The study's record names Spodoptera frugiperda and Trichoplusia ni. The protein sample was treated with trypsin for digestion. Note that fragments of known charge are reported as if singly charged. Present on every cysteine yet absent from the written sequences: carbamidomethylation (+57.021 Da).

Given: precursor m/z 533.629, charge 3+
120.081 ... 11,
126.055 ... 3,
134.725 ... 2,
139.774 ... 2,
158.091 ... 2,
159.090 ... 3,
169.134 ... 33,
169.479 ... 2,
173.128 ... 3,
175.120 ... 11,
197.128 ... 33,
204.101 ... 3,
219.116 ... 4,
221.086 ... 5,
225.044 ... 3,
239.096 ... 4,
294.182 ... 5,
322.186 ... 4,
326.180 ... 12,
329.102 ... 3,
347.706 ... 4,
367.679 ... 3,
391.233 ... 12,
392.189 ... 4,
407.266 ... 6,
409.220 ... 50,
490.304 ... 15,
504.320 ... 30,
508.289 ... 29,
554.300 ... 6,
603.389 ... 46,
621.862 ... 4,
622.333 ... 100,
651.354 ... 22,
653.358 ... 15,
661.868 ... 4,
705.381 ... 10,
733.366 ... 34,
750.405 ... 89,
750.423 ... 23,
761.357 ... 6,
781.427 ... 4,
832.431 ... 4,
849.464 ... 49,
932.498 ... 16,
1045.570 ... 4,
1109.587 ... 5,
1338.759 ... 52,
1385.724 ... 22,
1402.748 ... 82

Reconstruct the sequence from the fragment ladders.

For precursor m/z 533.629 and charge 3+: neutral mass 1597.865 Da.

Reading the y ions from the C-terminus, with water plus a proton (19.018) as the start:
y1 175.120: +156.102 = R
y2 322.186: +147.066 = F
y3 409.220: +87.034 = S
y4 508.289: +99.069 = V
y5 622.333: +114.044 = N
y7 849.464: +227.131 = possibly A + R, or L/I + N, or Q + V
y9 1109.587: +260.123 = possibly L/I + M(+15.99), or P + Y
y? 1402.748: +293.161 = possibly H + R
Subtract the last y ion from the whole peptide (MH+): 196.12 = possibly P + V

b-ion ladder, read starting at the N-terminus, from a single proton (1.007):
b2 197.128: +196.121 = possibly P + V
b3 294.182: +97.054 = P
b4 391.233: +97.051 = P
b5 490.304: +99.071 = V
b6 603.389: +113.085 = L/I
b7 750.423: +147.034 = M(+15.99)

These steps get as far as <196.121>PPVLM[Oxidation]<227.131>NVSFR, leaving the gaps open. Mass does not tell L from I, so L stands for either.

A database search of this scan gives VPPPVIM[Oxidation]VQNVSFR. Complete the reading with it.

The gap of 196.121 is VP, calculated 196.121.
The gap of 227.131 is VQ, calculated 227.127.
Calculated mass 1597.865 Da; observed 1597.865 Da.

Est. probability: 99%
Assigned peaks: 120.08 [imm F]; 158.09 [y1-17]; 169.13 [a2]; 175.12 [y1]; 197.13 [b2]; 294.18 [b3]; 322.19 [y2]; 391.23 [b4]; 392.19 [y3-17]; 407.27 [internal-PPVI]; 409.22 [y3]; 490.30 [b5]; 504.32 [internal-PPPVI]; 508.29 [y4]; 554.30 [internal-PPVIM[Oxidation]]; 603.39 [b6]; 622.33 [y5]; 651.35 [internal-PPPVIM[Oxidation]]; 653.36 [y11^2]; 733.37 [y6-17]; 750.41 [y13^2]; 750.42 [b7]; 832.43 [y7-17]; 849.46 [y7]; 932.50 [y8-64]; 1109.59 [y9]; 1338.76 [y12-64]; 1385.72 [y12-17]; 1402.75 [y12]